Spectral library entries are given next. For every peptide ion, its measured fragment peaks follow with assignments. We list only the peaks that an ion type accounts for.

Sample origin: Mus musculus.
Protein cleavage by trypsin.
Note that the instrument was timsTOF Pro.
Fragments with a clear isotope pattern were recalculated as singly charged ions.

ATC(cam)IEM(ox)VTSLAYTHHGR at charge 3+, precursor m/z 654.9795
m/z 1517.709: 100 <y(13)> / m/z 1790.828: 78 <y(15)> / m/z 1630.794: 43 <y(14)> / m/z 1453.715: 31 <y(13)-CH4SO> / m/z 1388.673: 31 <y(12)> /
m/z 1241.635: 24 <y(11)> / m/z 1142.566: 23 <y(10)> / m/z 1891.874: 22 <y(16)> / m/z 841.407: 21 <y(7)> / m/z 770.370: 21 <y(6)> /
m/z 1041.515: 21 <y(9)> / m/z 1726.828: 19 <y(15)-CH4SO> / m/z 607.305: 19 <y(5)> / m/z 506.258: 18 <y(4)> / m/z 1499.706: 17 <y(13)-H2O> /
m/z 369.198: 16 <y(3)> / m/z 315.111: 15 <b(3)-H2O> / m/z 1324.671: 11 <y(12)-CH4SO> / m/z 333.121: 9 <b(3)> / m/z 1772.813: 7 <y(15)-H2O> /
m/z 590.283: 4 <y(5)-NH3> / m/z 722.283: 4 <b(6)> / m/z 887.410: 4 <y(15)-NH3^2> / m/z 991.415: 4 <b(9)-H2O> / m/z 489.229: 3 <y(4)-NH3> /
m/z 806.900: 3 <y(14)-H2O^2>
Confidence: 99%